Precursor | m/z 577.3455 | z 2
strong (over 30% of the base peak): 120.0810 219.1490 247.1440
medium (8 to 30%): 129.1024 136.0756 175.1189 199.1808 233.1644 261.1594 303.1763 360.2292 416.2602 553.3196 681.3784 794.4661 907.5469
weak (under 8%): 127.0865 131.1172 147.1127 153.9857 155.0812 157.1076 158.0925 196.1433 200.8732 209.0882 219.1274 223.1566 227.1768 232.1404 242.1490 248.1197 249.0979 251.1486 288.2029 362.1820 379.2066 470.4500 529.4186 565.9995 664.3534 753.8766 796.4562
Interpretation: VFLIQHIAGR (prob. 0.99)
Calculated mass: 1152.6768 Da
Mass error: -0.3 ppm
Intensity explained: 83%
Cleavages seen: 8 of 9
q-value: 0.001
Measured neutral mass: 1152.676 Da
Residues whose order the peaks leave open: V1-F2
Fragment matches:
120.0810	immonium F
247.1440	b2
219.1490	a2
553.3196	y5
175.1189	y1
794.4661	y7
199.1808	internal LI-CO
303.1763	y3
681.3784	y6
360.2292	b3
261.1594	internal FL
907.5469	y8
416.2602	y4
233.1644	internal FL-CO
232.1404	y2
223.1566	internal HI-CO
251.1486	internal HI
227.1768	internal LI
242.1490	internal IQ
158.0925	y1-NH3
379.2066	internal IQH
157.1076	y1-H2O
664.3534	y6-NH3

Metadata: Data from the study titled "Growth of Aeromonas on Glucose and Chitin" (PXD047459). Organisms in this study: Aeromonas bestiarum and Aeromonas rivuli. Experimental condition: strain: DSM 13956; material: culture supernatant (secretome); medium: M9 minimal medium with amorphous chitin 0.5 g/L. The digest was prepared with trypsin. How were the spectra acquired? On Q Exactive HF, using HCD.